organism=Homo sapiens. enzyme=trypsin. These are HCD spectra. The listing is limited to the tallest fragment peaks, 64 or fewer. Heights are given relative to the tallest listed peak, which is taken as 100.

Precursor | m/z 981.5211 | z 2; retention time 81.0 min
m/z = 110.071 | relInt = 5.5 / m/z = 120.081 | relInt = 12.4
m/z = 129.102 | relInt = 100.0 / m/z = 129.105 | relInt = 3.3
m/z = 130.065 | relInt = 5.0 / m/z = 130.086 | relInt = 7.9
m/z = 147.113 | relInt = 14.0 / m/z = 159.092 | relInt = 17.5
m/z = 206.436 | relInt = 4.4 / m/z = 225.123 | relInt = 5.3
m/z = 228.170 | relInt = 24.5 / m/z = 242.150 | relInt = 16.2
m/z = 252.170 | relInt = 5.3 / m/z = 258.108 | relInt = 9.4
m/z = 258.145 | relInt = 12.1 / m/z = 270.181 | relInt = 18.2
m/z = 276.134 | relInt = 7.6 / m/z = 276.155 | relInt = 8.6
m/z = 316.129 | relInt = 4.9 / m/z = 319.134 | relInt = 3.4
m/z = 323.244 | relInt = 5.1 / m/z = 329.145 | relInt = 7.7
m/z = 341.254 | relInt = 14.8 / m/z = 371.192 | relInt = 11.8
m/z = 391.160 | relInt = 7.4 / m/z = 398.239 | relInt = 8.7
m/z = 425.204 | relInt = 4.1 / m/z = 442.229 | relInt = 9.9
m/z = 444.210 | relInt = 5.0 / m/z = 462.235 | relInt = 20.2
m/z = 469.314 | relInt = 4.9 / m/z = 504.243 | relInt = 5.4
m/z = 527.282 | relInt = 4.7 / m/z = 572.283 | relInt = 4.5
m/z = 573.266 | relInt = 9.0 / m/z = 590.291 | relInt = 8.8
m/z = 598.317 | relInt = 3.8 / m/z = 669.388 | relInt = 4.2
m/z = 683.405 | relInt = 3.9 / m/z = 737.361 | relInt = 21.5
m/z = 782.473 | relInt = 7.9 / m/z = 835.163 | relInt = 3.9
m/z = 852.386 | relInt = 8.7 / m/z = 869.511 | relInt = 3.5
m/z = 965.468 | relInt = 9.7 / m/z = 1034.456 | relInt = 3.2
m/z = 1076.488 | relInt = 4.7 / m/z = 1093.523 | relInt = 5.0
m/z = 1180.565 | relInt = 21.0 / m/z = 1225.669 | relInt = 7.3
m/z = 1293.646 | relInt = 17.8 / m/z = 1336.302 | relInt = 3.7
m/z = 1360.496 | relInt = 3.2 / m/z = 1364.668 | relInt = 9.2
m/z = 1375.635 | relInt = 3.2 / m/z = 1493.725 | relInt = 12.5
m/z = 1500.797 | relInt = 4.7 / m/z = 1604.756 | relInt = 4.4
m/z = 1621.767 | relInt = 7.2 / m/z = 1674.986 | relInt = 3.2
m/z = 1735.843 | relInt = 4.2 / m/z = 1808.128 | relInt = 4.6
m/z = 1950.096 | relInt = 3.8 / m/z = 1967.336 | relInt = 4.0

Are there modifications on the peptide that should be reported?
No modification to report.

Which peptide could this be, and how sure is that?
VKLQEALSQLDFQWEK (99%)

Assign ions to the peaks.
120.081 = imm(F), 129.102 = y1-H2O+, 130.086 = y1-NH3+, 147.113 = y1+, 159.092 = imm(W), 228.170 = b2+, 242.150 = internal-LQ, 258.108 = internal-QE, 258.145 = y2-H2O+, 276.134 = internal-FQ, 276.155 = y2+, 316.129 = internal-WE, 323.244 = b3-H2O+, 329.145 = internal-QEA, 341.254 = b3+, 371.192 = internal-LQE, 391.160 = internal-DFQ, 442.229 = internal-LQEA, 444.210 = internal-SQLD, 462.235 = y3+, 469.314 = b4+, 504.243 = internal-QLDF, 572.283 = y4-H2O+, 573.266 = y4-NH3+, 590.291 = y4+, 669.388 = b6+, 737.361 = y5+, 782.473 = b7+, 852.386 = y6+, 869.511 = b8+, 965.468 = y7+, 1076.488 = y8-NH3+, 1093.523 = y8+, 1180.565 = y9+, 1225.669 = b11+, 1293.646 = y10+, 1364.668 = y11+, 1493.725 = y12+, 1500.797 = b13+, 1604.756 = y13-NH3+, 1621.767 = y13+

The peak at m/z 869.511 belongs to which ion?
The annotation at m/z 869.511 is b8+, which stands for the first 8 residues (VKLQEALS), charge 1+.